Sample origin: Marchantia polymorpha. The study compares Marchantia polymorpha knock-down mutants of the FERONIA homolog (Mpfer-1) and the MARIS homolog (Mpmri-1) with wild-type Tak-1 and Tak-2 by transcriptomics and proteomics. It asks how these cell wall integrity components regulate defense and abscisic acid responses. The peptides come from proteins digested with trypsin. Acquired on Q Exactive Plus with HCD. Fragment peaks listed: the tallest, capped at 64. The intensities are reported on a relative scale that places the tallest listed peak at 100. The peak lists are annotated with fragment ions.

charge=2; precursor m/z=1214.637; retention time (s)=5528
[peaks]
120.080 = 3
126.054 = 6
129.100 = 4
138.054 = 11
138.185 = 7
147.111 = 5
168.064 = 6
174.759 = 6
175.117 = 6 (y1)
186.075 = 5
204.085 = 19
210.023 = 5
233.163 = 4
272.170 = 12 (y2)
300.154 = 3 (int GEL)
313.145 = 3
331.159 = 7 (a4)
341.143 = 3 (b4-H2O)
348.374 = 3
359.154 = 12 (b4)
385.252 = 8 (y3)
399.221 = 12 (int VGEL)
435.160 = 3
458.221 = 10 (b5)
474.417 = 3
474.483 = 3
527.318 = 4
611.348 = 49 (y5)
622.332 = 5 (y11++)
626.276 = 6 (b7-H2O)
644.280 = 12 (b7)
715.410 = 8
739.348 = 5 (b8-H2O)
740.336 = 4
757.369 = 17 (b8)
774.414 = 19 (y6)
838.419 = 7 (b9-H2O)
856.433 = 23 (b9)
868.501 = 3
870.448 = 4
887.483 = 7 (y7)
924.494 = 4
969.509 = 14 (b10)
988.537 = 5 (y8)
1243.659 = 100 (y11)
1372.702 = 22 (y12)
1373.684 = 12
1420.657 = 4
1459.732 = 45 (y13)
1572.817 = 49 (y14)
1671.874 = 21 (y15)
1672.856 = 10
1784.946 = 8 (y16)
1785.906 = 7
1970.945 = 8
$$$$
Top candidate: SDGVVGELVLSEPSATIYPELPR
ID confidence: very strong, 99%
PTMs: none; Formula: C108H174N26O37; Calculated mass: 2427.2533 Da; Backbone bonds with an ion: 15 of 22; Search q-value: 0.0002; Species: Marchantia polymorpha